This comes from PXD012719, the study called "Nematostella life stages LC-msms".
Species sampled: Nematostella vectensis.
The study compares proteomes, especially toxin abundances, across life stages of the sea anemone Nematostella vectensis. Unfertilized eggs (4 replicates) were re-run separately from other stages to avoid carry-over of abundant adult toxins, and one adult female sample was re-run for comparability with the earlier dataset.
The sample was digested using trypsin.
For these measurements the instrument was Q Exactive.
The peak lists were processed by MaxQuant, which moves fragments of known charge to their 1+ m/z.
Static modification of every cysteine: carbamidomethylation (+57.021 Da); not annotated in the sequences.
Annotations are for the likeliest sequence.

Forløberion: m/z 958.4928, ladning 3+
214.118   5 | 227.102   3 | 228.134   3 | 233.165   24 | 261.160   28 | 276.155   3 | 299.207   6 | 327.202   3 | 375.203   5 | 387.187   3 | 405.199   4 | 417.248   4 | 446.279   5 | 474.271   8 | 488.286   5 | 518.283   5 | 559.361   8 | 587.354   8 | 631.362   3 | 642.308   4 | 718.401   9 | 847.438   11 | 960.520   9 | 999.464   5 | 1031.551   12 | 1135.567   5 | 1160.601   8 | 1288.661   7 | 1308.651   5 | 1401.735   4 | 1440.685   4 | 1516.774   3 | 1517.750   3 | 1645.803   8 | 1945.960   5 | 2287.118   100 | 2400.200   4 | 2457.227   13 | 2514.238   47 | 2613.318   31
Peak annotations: {"276.155": "y2 +EK", "405.199": "y3 +E", "518.283": "y4 +L", "631.362": "y5 +L", "718.401": "y6 +S", "847.438": "y7 +E", "960.520": "y8 +I", "1031.551": "y9 +A", "1160.601": "y10 +E", "1288.661": "y11 +Q", "1401.735": "y12 +I", "1516.774": "y13 +D", "1645.803": "y14 +E", "2287.118": "y20", "2400.200": "y21 +L", "2457.227": "y22 +G", "2514.238": "y23 +G", "2613.318": "y24 +V", "261.160": "b2 +IF", "417.248": "b4 +VG", "474.271": "b5 +G", "587.354": "b6 +L", "387.187": "y3-H2O", "233.165": "a2", "446.279": "a5", "559.361": "a6", "214.118": "int. VGG", "227.102": "int. PE", "228.134": "int. GGL", "327.202": "int. VGGL", "642.308": "int. PEDATK"}
Ranking:
1. IFVGGLPEDATKEDIQEAIESLLEEK 99%
Modified residues: none
Explained intensity: 90%
Bond coverage: 18 of 25
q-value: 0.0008
Source protein: RRM domain-containing protein (NEMVEDRAFT_v1g119483, A7SIF0)
Organism: Nematostella vectensis
Observed mass: 2872.457 Da
Order not shown by the fragments: I1-F2, P7-K12, E25-K26